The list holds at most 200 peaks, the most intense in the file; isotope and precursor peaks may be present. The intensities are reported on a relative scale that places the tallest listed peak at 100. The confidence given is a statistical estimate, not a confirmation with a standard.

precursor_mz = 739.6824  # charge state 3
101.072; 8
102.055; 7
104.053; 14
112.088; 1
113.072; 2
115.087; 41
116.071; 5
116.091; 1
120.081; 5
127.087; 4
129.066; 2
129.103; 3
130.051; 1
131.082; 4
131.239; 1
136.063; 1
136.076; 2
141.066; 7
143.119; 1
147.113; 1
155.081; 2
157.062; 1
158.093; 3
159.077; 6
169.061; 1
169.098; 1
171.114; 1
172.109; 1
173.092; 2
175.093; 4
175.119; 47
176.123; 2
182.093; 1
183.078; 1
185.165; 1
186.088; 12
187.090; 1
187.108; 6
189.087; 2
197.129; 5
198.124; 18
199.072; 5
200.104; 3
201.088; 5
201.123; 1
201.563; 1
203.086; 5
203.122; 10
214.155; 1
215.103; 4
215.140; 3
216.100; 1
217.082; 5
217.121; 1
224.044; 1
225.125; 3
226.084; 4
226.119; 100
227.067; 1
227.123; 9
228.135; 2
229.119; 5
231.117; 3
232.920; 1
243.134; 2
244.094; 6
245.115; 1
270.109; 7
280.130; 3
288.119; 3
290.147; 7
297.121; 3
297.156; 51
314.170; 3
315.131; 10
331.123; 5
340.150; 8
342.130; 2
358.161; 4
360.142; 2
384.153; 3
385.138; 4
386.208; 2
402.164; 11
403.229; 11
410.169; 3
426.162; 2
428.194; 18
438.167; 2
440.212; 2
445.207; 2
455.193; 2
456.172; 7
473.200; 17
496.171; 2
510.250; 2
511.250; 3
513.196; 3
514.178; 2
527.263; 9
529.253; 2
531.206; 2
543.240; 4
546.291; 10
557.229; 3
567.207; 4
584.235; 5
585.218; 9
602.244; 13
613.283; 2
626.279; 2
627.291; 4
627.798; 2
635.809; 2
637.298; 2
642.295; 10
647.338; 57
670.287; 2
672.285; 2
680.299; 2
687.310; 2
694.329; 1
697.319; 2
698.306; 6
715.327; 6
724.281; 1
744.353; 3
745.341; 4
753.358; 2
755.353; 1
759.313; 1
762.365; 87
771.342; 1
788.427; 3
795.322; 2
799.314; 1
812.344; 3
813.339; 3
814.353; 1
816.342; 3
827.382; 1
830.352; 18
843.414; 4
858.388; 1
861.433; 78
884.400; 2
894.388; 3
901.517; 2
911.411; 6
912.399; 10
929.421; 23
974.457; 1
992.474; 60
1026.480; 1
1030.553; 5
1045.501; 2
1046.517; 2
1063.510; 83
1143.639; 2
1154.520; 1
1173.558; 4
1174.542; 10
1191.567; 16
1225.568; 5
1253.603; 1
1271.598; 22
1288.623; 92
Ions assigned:
* 101.072 = Q immonium
* 102.055 = E immonium
* 104.053 = M immonium
* 112.088 = R-NH3 immonium
* 131.082 = a2
* 141.066 = b2-H2O
* 158.093 = y1-NH3
* 159.077 = b2
* 172.109 = int(QA-CO)
* 173.092 = int(AE-CO)
* 175.119 = y1
* 176.123 = y1 isotope
* 183.078 = int(AE-H2O)
* 186.088 = int(NA)
* 187.090 = int(NA) isotope
* 187.108 = int(DV-CO)
* 189.087 = int(SE-CO)
* 197.129 = int(VP)
* 198.124 = int(PQ-CO)
* 199.072 = int(SE-H2O)
* 200.104 = int(QA)
* 201.088 = int(AE)
* 201.123 = int(ID-CO)
* 203.086 = int(AM)
* 203.122 = int(MV-CO)
* 215.103 = int(DV)
* 215.140 = int(EI-CO)
* 216.100 = int(EN-CO)
* 217.082 = int(SE)
* 217.121 = int(TE[+14.0157]-CO)
* 225.125 = int(EI-H2O)
* 226.084 = int(EN-H2O)
* 226.119 = int(PQ)
* 227.123 = int(PQ) isotope
* 229.119 = int(ID)
* 231.117 = int(MV)
* 243.134 = int(EI)
* 244.094 = int(EN)
* 245.115 = int(TE[+14.0157])
* 270.109 = b3-H2O
* 288.119 = b3
* 290.147 = y2
* 297.121 = int(ENA-H2O)
* 297.156 = int(PQA)
* 314.170 = int(AEI)
* 315.131 = int(ENA)
* 331.123 = int(SEN)
* 340.150 = int(EID-H2O)
* 342.130 = int(DTE[+14.0157]-H2O)
* 358.161 = int(EID)
* 360.142 = int(DTE[+14.0157])
* 384.153 = b4-H2O
* 385.138 = b4-NH3
* 386.208 = y3-NH3
* 402.164 = b4
* 403.229 = y3
* 428.194 = int(PQAM)
* 440.212 = int(DVPQ)
* 445.207 = a5
* 455.193 = b5-H2O
* 456.172 = b5-NH3
* 473.200 = b5
* 527.263 = int(PQAMV)
* 546.291 = y4
* 584.235 = b6-H2O
* 585.218 = b6-NH3
* 602.244 = b6
* 635.809 = y11-H2O(2+)
* 642.295 = int(PQAMVD)
* 647.338 = y5
* 697.319 = b7-H2O
* 698.306 = b7-NH3
* 715.327 = b7
* 744.353 = y6-H2O
* 745.341 = y6-NH3
* 762.365 = y6
* 812.344 = b8-H2O
* 830.352 = b8
* 843.414 = y7-H2O
* 861.433 = y7
* 911.411 = b9-H2O
* 912.399 = b9-NH3
* 929.421 = b9
* 974.457 = y8-H2O
* 992.474 = y8
* 1026.480 = b10
* 1045.501 = y9-H2O
* 1063.510 = y9
* 1173.558 = y10-H2O
* 1174.542 = y10-NH3
* 1191.567 = y10
* 1225.568 = b12
* 1271.598 = y11-NH3
* 1288.623 = y11
Proposed peptide: ASENAEIDVPQAMVDTE[+14.0157]LDR
Estimated probability: 0.90
Mods: methylation on E17 | Theoretical neutral mass: 2216.0267 Da | Precursor neutral mass: 2216.025 Da | Residues whose order the peaks leave open: A1-S2

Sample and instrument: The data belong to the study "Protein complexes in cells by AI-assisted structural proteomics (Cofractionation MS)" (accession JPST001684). The sample analysed here came from Bacillus subtilis subsp. subtilis str. 168. Cleaved with trypsin. Measurements were performed with Q Exactive as the instrument.